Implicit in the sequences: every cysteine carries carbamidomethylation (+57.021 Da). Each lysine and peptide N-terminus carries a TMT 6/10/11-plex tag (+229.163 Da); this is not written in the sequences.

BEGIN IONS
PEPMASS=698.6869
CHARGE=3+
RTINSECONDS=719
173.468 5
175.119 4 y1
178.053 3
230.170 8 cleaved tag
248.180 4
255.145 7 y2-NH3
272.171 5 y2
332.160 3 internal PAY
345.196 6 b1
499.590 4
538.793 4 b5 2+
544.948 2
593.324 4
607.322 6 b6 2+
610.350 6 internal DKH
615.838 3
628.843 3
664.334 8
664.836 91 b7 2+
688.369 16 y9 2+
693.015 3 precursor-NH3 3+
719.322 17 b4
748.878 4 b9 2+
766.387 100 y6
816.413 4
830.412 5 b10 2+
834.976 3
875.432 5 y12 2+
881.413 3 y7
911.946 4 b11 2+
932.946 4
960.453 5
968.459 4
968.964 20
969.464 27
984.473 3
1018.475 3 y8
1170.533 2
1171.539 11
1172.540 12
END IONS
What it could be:
#1 DVCDKHDPAYYPR (near certain, 99%)
PTMs: only the fixed ones
Monoisotopic mass: 2093.0406 Da
Precursor mass error: -0.8 ppm
Intensity explained: 70%
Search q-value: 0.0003
From protein: coproporphyrinogen oxidase (CTHT_0005000, G0RY10)
Location: 184-196
Neutral mass: 2093.039 Da
Residues the ladder does not order: V2-D4, P8-A9

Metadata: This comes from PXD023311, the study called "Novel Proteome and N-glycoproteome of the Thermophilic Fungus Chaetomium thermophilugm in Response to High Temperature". Sampled organism(s): Thermochaetoides thermophila. Sample details: strain: CGMCC 3.17990; material: mycelium; medium: CCM medium; time: 3 days growth; temperature: 30, 50 and 55 °C mixed in one TMT set; fraction: 4. Protease for the digest: trypsin. Fragmentation was carried out by HCD, with Q Exactive Plus as the instrument.